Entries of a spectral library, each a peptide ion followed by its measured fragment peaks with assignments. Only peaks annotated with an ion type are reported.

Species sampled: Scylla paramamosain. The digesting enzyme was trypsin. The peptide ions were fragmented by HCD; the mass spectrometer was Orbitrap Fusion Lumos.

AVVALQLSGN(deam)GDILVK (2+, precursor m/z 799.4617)
101.071, 12 <immonium Q>
129.102, 25 <y1-H2O+>
130.086, 16 <y1-NH3+>
143.118, 57 <a2+>
147.113, 36 <y1+>
157.133, 16 <AL-CO internal>
171.113, 92 <b2+>
183.112, 7 <LS-H2O internal>
185.128, 17 <AL internal>
199.180, 8 <IL-CO internal>
201.123, 10 <LS internal>
214.155, 8 <LQ-CO internal>
227.175, 11 <IL internal>
229.118, 9 <DI internal>
242.150, 40 <LQ internal>
246.181, 24 <y2+>
270.181, 100 <b3+>
284.197, 14 <VAL internal>
286.140, 10 <GDI internal>
288.083, 21 <N(deam)GD internal>
313.187, 14 <ALQ internal>
313.223, 11 <a4+>
341.218, 44 <b4+>
345.104, 29 <GN(deam)GD internal>
355.234, 19 <LQL internal>
359.265, 23 <y3+>
399.224, 9 <GDIL internal>
401.166, 7 <N(deam)GDI internal>
454.302, 11 <b5+>
472.349, 19 <y4+>
644.396, 17 <y6+>
759.425, 9 <y7+>
816.445, 12 <y8+>
903.476, 17 <y9+>
1016.561, 11 <y10+>
1017.564, 14 <y10+ 13C>
ID confidence: 0.99